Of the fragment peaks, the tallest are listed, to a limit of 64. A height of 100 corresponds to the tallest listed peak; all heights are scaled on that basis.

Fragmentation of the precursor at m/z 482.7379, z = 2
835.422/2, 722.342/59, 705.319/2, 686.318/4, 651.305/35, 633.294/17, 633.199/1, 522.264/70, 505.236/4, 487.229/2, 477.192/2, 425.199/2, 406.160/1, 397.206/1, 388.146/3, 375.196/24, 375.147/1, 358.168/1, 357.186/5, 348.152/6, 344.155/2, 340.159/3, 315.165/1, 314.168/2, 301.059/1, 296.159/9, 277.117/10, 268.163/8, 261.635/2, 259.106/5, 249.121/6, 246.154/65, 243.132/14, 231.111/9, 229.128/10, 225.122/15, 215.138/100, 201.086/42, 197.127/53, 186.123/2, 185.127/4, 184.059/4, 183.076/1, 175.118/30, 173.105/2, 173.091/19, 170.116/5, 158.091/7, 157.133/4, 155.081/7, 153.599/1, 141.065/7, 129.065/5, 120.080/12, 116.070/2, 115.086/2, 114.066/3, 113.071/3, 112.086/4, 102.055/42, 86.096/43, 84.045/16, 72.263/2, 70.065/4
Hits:
* ELAEFEAR (very high)
Modified residues: none
Error: -5.1 ppm
Matched intensity: 84%
Bonds covered: 7 of 7
Measured neutral mass: 963.461 Da
Marked peaks:
835.422/2 "y7", 722.342/59 "y6", 705.319/2 "y6-NH3", 686.318/4 "?", 651.305/35 "y5", 633.294/17 "y5-H2O", 633.199/1 "?", 522.264/70 "y4", 505.236/4 "y4-NH3", 487.229/2 "?", 477.192/2 "internal-AEFE", 425.199/2 "b4-H2O", 406.160/1 "internal-EFE", 397.206/1 "?", 388.146/3 "internal-EFE-H2O", 375.196/24 "y3", 375.147/1 "?", 358.168/1 "y3-NH3", 357.186/5 "y3-H2O", 348.152/6 "internal-AEF", 344.155/2 "?", 340.159/3 "?", 315.165/1 "?", 314.168/2 "b3", 301.059/1 "?", 296.159/9 "b3-H2O", 277.117/10 "internal-EF", 268.163/8 "?", 261.635/2 "y4++", 259.106/5 "internal-EF-H2O", 249.121/6 "internal-EF-CO", 246.154/65 "y2", 243.132/14 "b2", 231.111/9 "?", 229.128/10 "y2-NH3", 225.122/15 "b2-H2O", 215.138/100 "a2", 201.086/42 "internal-AE", 197.127/53 "?", 186.123/2 "?", 185.127/4 "internal-LA", 184.059/4 "?", 183.076/1 "internal-AE-H2O", 175.118/30 "y1", 173.105/2 "?", 173.091/19 "internal-AE-CO", 170.116/5 "?", 158.091/7 "y1-NH3", 157.133/4 "internal-LA-CO", 155.081/7 "?", 153.599/1 "?", 141.065/7 "?", 129.065/5 "?", 120.080/12 "immonium F", 116.070/2 "?", 115.086/2 "?", 114.066/3 "?", 113.071/3 "?", 112.086/4 "immonium R-NH3", 102.055/42 "a1", 86.096/43 "immonium L/I", 84.045/16 "immonium E-H2O", 72.263/2 "?", 70.065/4 "?"

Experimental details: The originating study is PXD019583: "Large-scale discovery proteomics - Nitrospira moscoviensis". Species: Nitrospira moscoviensis. Experimental condition: run type: fraction series; strain: M-1; genome: NZ_CP011801.1; material: cells; medium: NOB mineral salts medium with nitrite; setting: membrane bioreactor, steady state; extract: soluble protein fraction, high pH reversed-phase fractionated; fraction: high pH fraction 1. Protein cleavage by trypsin. Which instrument? Q Exactive.